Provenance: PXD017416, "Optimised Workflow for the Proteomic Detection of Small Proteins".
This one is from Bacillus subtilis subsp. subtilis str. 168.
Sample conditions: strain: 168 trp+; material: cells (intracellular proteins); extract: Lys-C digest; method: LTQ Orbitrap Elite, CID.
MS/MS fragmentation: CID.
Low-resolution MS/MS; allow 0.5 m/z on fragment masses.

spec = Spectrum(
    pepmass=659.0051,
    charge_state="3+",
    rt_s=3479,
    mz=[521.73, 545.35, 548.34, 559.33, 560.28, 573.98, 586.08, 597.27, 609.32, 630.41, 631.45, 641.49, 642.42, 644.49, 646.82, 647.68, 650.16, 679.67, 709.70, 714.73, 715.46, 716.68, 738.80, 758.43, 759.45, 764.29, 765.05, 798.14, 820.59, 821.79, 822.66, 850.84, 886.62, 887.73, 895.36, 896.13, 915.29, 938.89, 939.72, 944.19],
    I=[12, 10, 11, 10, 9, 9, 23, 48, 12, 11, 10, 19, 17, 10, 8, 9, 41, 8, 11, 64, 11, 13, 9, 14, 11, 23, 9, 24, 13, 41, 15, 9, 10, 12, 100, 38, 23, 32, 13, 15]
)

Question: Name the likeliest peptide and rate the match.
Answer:
- VSFDVEQGARGAQAANVQK 0.99

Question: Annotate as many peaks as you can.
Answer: y10²⁺ 521.73, b10²⁺ 545.35, b5 548.34, y5 559.33, b11²⁺ 573.98, y12²⁺ 586.08, y17³⁺ 597.27, b12²⁺ 609.32, y6 630.41, y13²⁺ 650.16, y14²⁺ 714.73, y7 758.43, y16²⁺ 821.79, b17²⁺ 850.84, y17²⁺ 895.36, y18²⁺ 938.89

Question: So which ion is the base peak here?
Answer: Assignment for m/z 895.36: y17²⁺, i.e. the last 17 residues (FDVEQGARGAQAANVQK), charge 2+.

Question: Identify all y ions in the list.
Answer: y5, y6, y7, y10, y12, y13, y14, y16, y17 and y18.

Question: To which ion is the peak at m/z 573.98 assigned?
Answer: Ion b11²⁺ is the peak at m/z 573.98: the first 11 residues (VSFDVEQGARG), charge 2+.

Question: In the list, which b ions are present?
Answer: b5, b10, b11, b12 and b17.